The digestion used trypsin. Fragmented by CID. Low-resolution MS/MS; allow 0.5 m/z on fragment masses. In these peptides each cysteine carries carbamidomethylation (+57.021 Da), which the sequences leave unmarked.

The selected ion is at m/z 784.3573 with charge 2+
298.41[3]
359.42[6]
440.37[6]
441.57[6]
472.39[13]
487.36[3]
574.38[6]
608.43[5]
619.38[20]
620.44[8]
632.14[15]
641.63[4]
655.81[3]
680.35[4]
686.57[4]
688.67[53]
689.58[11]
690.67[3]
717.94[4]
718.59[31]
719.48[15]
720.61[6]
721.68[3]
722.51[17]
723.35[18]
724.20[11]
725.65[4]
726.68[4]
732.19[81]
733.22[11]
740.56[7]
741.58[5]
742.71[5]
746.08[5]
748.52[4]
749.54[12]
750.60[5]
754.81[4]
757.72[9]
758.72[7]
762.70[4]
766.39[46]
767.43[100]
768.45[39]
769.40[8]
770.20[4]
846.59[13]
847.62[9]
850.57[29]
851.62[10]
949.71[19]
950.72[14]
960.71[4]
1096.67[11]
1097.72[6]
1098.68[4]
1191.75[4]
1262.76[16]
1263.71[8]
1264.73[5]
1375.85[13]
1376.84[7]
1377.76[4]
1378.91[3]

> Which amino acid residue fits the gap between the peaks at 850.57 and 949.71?
Difference 99.14, in line with valine (V) (residue mass 99.07).

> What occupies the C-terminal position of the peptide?
Serine (S)

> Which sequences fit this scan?
DQDLFVQNCAALSS 99%

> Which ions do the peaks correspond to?
- 718.59: b6
- 850.57: y8
- 619.38: b5
- 949.71: y9
- 722.51: y7
- 1262.76: b11
- 719.48: b6 13C
- 950.72: y9 13C
- 472.39: b4
- 846.59: b7
- 1375.85: b12
- 1096.67: y10
- 851.62: y8 13C
- 847.62: b7 13C
- 620.44: b5 13C
- 1263.71: b11 13C
- 1376.84: b12 13C
- 1097.72: y10 13C
- 608.43: y6
- 960.71: b8

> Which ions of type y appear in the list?
y6, y7, y8, y9 and y10.

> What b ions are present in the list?
b4, b5, b6, b7, b8, b11 and b12.

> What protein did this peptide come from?
Microfibril-associated glycoprotein 4 (MFAP4, P55083), residues 191 to 204.